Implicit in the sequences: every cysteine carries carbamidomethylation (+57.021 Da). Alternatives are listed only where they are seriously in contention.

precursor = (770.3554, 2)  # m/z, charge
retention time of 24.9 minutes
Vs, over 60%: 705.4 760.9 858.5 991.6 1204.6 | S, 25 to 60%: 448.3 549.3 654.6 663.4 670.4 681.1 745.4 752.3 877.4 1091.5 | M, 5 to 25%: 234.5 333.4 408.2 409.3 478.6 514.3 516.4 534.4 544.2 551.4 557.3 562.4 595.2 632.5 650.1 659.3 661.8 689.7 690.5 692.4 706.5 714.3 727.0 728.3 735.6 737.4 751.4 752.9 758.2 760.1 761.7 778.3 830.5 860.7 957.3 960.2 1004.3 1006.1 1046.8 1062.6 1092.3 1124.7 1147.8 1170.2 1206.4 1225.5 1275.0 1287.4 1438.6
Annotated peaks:
mz,ion
760.9,precursor-H2O²⁺
991.6,y9
745.4,b7-NH3
670.4,y12²⁺
663.4,y6 or b6
877.4,y8 or b8
549.3,b5
534.4,y5
1062.6,y10
1225.5,y11
778.3,y7
727.0,y13²⁺
Peptide call: SLNYANVDESGTNR, probability 0.99
Formula: C62H98N20O26 | Precursor mass error: +0.1 ppm | Share of listed intensity explained: 28% | Bond coverage: 7 of 13 | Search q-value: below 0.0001 | Precursor neutral mass: 1538.696 Da

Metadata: Species of origin: Verticillium longisporum. Sample details: strain: Vl43; material: culture supernatant (exoproteome); medium: simulated xylem medium; time: 4 days in test medium after 4 days pre-culture. The proteins had been digested by trypsin. Instrument and fragmentation method: LTQ Orbitrap Velos, CID. Fragment tolerance: 0.5 m/z.